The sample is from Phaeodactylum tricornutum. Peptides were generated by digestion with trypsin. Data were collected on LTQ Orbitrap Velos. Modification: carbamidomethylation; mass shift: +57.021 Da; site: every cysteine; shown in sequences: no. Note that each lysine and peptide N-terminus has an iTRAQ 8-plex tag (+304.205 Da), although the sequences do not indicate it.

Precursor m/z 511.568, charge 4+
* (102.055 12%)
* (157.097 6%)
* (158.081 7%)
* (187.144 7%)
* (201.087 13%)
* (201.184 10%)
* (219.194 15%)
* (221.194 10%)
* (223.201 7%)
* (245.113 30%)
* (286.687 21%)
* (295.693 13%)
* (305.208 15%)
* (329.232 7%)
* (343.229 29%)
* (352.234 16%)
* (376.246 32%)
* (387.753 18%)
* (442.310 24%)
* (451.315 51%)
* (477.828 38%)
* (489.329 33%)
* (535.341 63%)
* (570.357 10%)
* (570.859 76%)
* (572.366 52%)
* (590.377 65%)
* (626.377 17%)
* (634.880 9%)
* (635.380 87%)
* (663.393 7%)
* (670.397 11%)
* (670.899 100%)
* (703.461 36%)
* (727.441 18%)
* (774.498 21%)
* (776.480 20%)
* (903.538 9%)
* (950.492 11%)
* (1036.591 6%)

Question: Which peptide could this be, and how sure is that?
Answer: ALTLAEADAKK
Conf.: confident

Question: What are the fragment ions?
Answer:
immonium E: 102.055
internal AE: 201.087
whole tag: 305.208
b1: 376.246
y2(2+): 442.310
y1: 451.315
y3(2+): 477.828
b2: 489.329
y4(2+): 535.341
y5(2+): 570.859
b3-H2O: 572.366
b3: 590.377
y6-H2O(2+): 626.377
y6(2+): 635.380
y7(2+): 670.899
b4: 703.461
y8(2+): 727.441
b5: 774.498
b6: 903.538

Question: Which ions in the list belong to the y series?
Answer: y1, y2, y3, y4, y5, y6, y7 and y8.

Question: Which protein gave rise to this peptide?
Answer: BolA family transcriptional regulator (PTTT1_LOCUS52235, A0A8J9SJI0), residues 83 to 93.